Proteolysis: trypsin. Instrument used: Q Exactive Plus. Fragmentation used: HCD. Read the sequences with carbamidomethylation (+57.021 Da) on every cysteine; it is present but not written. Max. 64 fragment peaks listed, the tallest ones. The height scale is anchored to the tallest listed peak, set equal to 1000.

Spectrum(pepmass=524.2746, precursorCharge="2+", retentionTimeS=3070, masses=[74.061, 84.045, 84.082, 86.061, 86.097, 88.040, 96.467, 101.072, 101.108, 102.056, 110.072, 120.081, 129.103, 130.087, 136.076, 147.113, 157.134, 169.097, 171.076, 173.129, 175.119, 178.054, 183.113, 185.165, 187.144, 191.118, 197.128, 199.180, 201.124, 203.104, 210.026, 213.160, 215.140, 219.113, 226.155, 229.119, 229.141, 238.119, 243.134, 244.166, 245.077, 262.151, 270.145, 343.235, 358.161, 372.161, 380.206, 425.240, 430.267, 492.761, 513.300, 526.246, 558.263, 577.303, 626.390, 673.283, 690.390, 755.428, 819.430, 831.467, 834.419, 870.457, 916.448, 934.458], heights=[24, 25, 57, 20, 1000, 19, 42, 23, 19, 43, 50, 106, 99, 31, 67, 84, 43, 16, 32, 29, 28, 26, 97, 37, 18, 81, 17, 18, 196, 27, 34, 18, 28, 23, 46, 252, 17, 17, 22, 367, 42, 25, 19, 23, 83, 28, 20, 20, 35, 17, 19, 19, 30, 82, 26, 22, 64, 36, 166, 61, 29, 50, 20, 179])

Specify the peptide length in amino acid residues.
9 amino acid residues.

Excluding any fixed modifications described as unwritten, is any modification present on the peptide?
Yes. Modification entry: oxidation on M5.

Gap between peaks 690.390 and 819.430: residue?
Subtraction gives 129.040, which matches the residue mass of glutamate (E) (129.043).

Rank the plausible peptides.
LDELM[+15.9949]SVPK (high)

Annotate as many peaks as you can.
y1 at 147.113, y2 at 244.166, y3 at 343.235, y4 at 430.267, y5 at 577.303, y6 at 690.390, y7 at 819.430, y8 at 934.458, b2 at 229.119, b3 at 358.161, y1-H2O at 129.103, y1-NH3 at 130.087, y2-H2O at 226.155, y6-CH4SO at 626.390, y7-CH4SO at 755.428, y8-CH4SO at 870.457, y8-H2O at 916.448, a2 at 201.124, internal-VP at 197.128, internal-EL-CO at 215.140, internal-EL at 243.134, internal-DE at 245.077, imm E-H2O at 84.045, imm K-NH3 at 84.082, imm L/I at 86.097, imm D at 88.040, imm K at 101.108, imm E at 102.056

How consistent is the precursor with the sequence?
Calculated m/z 524.2732 implies an error of +2.7 ppm.

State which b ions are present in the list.
b2 and b3.

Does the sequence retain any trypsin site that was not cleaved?
Zero.